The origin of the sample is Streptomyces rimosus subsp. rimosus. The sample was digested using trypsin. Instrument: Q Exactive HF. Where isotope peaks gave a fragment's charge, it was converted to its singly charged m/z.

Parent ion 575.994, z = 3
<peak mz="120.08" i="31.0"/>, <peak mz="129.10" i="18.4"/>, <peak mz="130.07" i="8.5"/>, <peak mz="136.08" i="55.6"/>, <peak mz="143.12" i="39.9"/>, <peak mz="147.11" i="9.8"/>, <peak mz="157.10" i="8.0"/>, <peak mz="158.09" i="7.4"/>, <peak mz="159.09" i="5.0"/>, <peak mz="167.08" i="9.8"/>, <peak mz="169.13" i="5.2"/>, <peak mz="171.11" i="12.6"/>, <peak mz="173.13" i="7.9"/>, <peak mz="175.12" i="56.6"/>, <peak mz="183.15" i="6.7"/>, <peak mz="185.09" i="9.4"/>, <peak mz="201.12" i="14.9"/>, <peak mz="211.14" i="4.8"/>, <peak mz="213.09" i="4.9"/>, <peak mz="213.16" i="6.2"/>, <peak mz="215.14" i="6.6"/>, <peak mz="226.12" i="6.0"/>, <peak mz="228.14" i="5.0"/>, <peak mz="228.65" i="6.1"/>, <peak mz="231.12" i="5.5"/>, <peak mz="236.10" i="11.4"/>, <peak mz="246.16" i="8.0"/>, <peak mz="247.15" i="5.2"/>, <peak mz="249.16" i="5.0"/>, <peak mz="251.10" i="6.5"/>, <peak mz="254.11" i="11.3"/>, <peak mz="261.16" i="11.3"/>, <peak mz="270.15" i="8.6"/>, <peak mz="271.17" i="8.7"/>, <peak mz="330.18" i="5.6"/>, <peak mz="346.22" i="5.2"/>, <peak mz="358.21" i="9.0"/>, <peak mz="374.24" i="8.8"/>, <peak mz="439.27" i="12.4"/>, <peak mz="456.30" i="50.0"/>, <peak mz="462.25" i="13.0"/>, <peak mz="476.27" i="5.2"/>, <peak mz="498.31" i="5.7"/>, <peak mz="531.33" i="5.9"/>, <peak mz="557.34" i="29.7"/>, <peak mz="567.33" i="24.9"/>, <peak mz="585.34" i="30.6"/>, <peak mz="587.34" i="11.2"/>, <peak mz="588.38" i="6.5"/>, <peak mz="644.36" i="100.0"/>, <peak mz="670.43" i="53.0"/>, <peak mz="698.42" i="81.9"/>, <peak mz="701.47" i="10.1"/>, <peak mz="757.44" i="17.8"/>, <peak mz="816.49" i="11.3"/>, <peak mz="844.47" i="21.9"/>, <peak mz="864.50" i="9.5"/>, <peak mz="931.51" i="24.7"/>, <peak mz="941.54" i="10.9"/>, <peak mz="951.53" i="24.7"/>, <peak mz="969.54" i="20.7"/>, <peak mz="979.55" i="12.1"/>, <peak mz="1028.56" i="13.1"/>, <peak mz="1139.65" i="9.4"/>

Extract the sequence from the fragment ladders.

The precursor at m/z 575.994, charge 3+, has a neutral mass of 1724.960 Da.

y ladder from the C-terminus, baseline water + proton = 19.018:
y1 175.12: +156.10 = R
y2 246.16: +71.04 = A
y4 456.30: +210.14 = a gap that may be L/I + P (this step gives no order)
y5 587.34: +131.04 = M
y6 644.36: +57.02 = G
y7 757.44: +113.08 = L/I
y8 844.47: +87.03 = S
y9 931.51: +87.04 = S
y10 1028.56: +97.05 = P
Intact peptide (MH+) less the final y ion: 697.41 = a gap (residues unknown)

b series (read from the N-terminus; start 1.007, a proton):
b ion 498.31: +497.30 = a gap (residues unknown)
b ion 585.34: +87.03 = S
b ion 698.42: +113.08 = L/I
b ion 969.54: +271.12 = a gap that may be D + R (this step gives no order)
b ion 1139.65: +170.11 = a gap that may be A + V, or G + L/I (this step gives no order)

These singly charged ions give only part of the sequence: [gap 497.30]SLPSSLGM[gap 210.14]AR. I and L are not distinguished.

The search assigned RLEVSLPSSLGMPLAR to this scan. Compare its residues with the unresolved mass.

RLEV weighs 497.296, for the gap of 497.30.
PL weighs 210.137, for the gap of 210.14.
Peptide mass: 1724.961 Da (calculated).

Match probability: 99%
Peak labels: y6 644.36 | b6 698.42 | y1 175.12 | a6 670.43 | y4 456.30 | internal-LG-CO 143.12 | b5 585.34 | a5 557.34 | b5-H2O 567.33 | b9-H2O 951.53 | y9 931.51 | y8 844.47 | b9 969.54 | y7 757.44 | internal-SL 201.12 | y10 1028.56 | internal-LG 171.11 | y4-NH3 439.27 | y5 587.34 | internal-PS-H2O 167.08 | b8-H2O 864.50 | b11 1139.65 | internal-PS 185.09 | internal-PS-CO 157.10 | y2 246.16 | internal-SL-CO 173.13 | y1-NH3 158.09 | internal-LP-CO 183.15 | y4(2+) 228.65 | b4 498.31 | b9-H2O(2+) 476.27 | internal-LP 211.14